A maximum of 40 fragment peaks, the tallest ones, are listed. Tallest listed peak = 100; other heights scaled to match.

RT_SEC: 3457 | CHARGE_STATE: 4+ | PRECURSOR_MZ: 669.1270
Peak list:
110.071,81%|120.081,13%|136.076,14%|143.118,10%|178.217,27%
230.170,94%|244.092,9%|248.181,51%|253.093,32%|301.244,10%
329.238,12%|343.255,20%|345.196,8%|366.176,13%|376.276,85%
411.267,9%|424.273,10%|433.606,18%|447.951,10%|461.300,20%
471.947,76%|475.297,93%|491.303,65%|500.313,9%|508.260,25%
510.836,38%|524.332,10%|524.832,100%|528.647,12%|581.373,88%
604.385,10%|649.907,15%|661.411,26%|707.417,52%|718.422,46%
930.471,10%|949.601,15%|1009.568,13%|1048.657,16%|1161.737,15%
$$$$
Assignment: (tmt)-K(tmt)FSQVLHDIGENEGGIDK(tmt) (prob. 0.99)
Theoretical neutral mass: 2672.4742 Da
Mass error: +1.7 ppm
Matched intensity: 77%
Bonds covered: 12 of 17
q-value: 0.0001
Measured neutral mass: 2672.479 Da
Residues the ladder does not order: K1-S3, I9-G10, E11-E13
Identified fragments: 524.832 b5^2; 230.170 intact tag; 475.297 b4^2; 581.373 b6^2; 376.276 y1; 110.071 imm H; 471.947 b8^3; 491.303 y2; 707.417 b8^2; 718.422 y5; 253.093 int(HD); 661.411 y4; 433.606 b7^3; 1048.657 b5; 649.907 b7^2; 949.601 b4; 1161.737 b6; 120.081 imm F; 366.176 int(LHD); 528.647 b10^3; 604.385 y3; 244.092 int(EN); 411.267 b3^2

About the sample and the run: The sample was taken from Mus musculus. Sample details: run type: fraction series; material: soleus muscle. Digested with trypsin. Acquisition: HCD on LTQ Orbitrap Elite.